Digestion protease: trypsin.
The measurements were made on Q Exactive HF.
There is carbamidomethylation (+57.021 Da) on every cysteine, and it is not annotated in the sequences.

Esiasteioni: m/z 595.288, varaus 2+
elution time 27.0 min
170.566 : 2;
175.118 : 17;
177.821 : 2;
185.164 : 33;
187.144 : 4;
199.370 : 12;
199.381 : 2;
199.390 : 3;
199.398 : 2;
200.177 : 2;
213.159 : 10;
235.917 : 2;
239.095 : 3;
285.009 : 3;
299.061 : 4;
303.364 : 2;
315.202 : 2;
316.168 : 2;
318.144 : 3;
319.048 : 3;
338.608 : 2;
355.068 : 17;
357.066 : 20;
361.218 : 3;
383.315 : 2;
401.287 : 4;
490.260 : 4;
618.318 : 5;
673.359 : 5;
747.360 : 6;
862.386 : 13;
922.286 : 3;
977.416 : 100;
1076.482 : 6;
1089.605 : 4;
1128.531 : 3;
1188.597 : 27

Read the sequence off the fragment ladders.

The precursor at m/z 595.288 with charge 2+ has a neutral mass of 1188.561 Da.

Beginning at water plus a proton (19.018), read the y ions from the C-terminus:
y1 175.118: +156.100 = R
y3 361.218: +186.100 = tentatively S + V, order unknown
y4 490.260: +129.042 = E
y5 618.318: +128.058 = Q
y6 747.360: +129.042 = E
y7 862.386: +115.026 = D
y8 977.416: +115.030 = D
y9 1076.482: +99.066 = V
The last y ion falls 113.09 short of MH+, which corresponds to L/I

From these steps alone: LVDDEQE<186.100>R. L = Leu or Ile.

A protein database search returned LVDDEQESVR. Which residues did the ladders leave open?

SV weighs 186.100, for the gap of 186.100.
The peptide's calculated mass is 1188.562 Da.

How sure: 0.99
Explained peaks:
- 175.12: y1
- 185.16: a2
- 213.16: b2
- 361.22: y3
- 490.26: y4
- 618.32: y5
- 747.36: y6
- 862.39: y7
- 977.42: y8
- 1076.48: y9